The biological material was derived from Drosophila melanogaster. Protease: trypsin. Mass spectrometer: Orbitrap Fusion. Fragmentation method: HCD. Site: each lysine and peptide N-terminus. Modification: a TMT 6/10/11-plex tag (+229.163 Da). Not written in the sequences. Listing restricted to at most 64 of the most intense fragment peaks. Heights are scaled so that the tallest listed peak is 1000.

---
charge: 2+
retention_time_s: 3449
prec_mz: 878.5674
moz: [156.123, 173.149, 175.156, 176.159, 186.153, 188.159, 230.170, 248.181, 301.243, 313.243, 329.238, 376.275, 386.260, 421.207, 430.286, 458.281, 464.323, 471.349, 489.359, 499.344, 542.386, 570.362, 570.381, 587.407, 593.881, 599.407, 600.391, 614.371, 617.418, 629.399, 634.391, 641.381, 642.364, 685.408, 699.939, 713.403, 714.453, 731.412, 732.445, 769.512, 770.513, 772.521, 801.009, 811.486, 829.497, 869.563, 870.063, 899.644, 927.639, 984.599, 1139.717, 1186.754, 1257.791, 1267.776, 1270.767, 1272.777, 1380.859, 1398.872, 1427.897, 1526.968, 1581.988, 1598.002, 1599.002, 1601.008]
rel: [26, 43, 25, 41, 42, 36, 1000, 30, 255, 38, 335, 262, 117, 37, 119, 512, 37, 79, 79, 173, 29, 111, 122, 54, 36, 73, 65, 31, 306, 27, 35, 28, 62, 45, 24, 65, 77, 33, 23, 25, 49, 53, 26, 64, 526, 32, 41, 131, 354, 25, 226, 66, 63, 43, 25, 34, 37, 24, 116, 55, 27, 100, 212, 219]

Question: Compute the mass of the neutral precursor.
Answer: A neutral mass of 1755.120 Da follows from (m/z − 1.00728) × 2.

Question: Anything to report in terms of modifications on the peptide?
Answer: No reportable modification.

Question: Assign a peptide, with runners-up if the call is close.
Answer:
  VGLAKPDQLK (prob. 99%)

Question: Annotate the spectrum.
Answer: 230.170 tag ion | 301.243 a1 | 329.238 b1 | 376.275 y1 | 386.260 b2 | 464.323 b5 2+ | 471.349 a3 | 489.359 y2 | 499.344 b3 | 542.386 a4 | 570.362 b7 2+ | 570.381 b4 | 593.881 y6 2+ | 599.407 y3-H2O | 600.391 y3-NH3 | 617.418 y3 | 629.399 y7 2+ | 634.391 b8 2+ | 641.381 internal-AKPD | 714.453 y9 2+ | 732.445 y4 | 811.486 y5-H2O | 829.497 y5 | 869.563 parent-H2O 2+ | 870.063 parent-H2O 2+ isotope | 899.644 a5 | 927.639 b5 | 1139.717 b7 | 1186.754 y6 | 1257.791 y7 | 1267.776 b8 | 1380.859 b9 | 1427.897 y9

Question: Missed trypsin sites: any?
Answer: Count: 0.

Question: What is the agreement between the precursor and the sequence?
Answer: Error -1.4 ppm vs. calculated m/z 878.5686.

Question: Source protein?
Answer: Eukaryotic translation initiation factor eIF1 (eIF1, Q9VZS3), residues 97 to 106.